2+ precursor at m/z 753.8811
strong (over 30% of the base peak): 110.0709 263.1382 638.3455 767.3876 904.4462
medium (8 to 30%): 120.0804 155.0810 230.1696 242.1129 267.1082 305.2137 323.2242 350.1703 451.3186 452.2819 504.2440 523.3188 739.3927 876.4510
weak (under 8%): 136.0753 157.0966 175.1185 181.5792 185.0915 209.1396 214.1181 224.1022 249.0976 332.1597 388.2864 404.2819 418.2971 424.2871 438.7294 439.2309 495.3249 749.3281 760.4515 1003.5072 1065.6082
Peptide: [TMTpro]-FADEHVPGSPF
Assignment confidence: 99%
Runners-up: none close
PTMs: a TMTpro tag on the N-terminus | Matched intensity: 86% | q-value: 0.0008 | From protein: Filamin-B (Flnb, Q80X90) | Organism: Mus musculus | Order not shown by the fragments: P7-G8, P10-F11
Fragment ions: 110.07 [immonium H] | 120.08 [immonium F] | 155.08 [int PG] | 157.10 [int SP-28] | 185.09 [int SP] | 224.10 [int PGS-18] | 242.11 [int PGS] | 249.10 [int EH-18] | 263.14 [y2] | 267.11 [int EH] | 305.21 [intact tag] | 332.16 [y3-18] | 350.17 [y3] | 424.29 [a1] | 452.28 [b1] | 495.32 [a2] | 504.24 [y5] | 523.32 [b2] | 638.35 [b3] | 739.39 [a4] | 767.39 [b4] | 876.45 [a5] | 904.45 [b5] | 1003.51 [b6]

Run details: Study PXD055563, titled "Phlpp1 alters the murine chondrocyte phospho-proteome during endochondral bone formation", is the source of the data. The sample was prepared from Mus musculus. Proteolytic enzyme: trypsin. Recorded on Orbitrap Fusion Lumos.